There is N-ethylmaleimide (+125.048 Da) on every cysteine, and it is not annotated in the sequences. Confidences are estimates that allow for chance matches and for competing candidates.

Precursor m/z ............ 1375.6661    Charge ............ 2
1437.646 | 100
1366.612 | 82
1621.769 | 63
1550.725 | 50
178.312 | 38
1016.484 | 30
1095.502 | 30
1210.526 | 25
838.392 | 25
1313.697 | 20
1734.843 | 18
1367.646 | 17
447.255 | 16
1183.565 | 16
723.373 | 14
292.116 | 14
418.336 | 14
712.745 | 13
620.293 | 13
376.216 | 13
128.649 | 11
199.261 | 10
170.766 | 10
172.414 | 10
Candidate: TYLNQGGPNALAIAGVDDAADFEATQK
Chance of being right: 0.90
Modifications: none
Molecular formula: C119H184N32O43
Monoisotopic mass: 2749.3195 Da
Error: -0.7 ppm
Explained intensity: 79%
Bonds covered: 12 of 26
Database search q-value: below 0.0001
From protein: Myosin 5 (FGENESH: predicted gene_17.57, A0A0K3CQS6)
Location: 370-396
Taxon: Rhodotorula toruloides
Neutral mass: 2749.318 Da
Cleavage: one end was not made by the enzyme
Residues the ladder does not order: T1-Q5, G6-A10, G15-V16, D18-A20, F22-E23, T25-K27
Peak identities:
376.216	y_3
447.255	y_4
620.293	b_5
723.373	y_6
838.392	y_7
1016.484	b_10
1095.502	y_10
1183.565	b_12-NH3
1210.526	y_11
1313.697	b_13
1366.612	y_13
1437.646	y_14
1550.725	y_15
1621.769	y_16
1734.843	y_17

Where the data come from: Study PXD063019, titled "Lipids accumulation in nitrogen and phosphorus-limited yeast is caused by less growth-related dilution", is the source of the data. Species in the dataset: Yarrowia lipolytica and Rhodotorula toruloides. Cryomilled cells lysed in SDS, reduced, NEM-alkylated, methanol-chloroform precipitated, UPS2 spiked, LysC/trypsin digested, medium-pH reverse-phase fractionated into 24 fractions; label-free DDA on nLC-1200 with Orbitrap Fusion Lumos, 90-min gradient. Sample conditions: strain: IFO0880; material: cells; method: label-free data-dependent acquisition, Orbitrap Fusion Lumos. Protein digestion was performed with trypsin. The fragments were produced by HCD.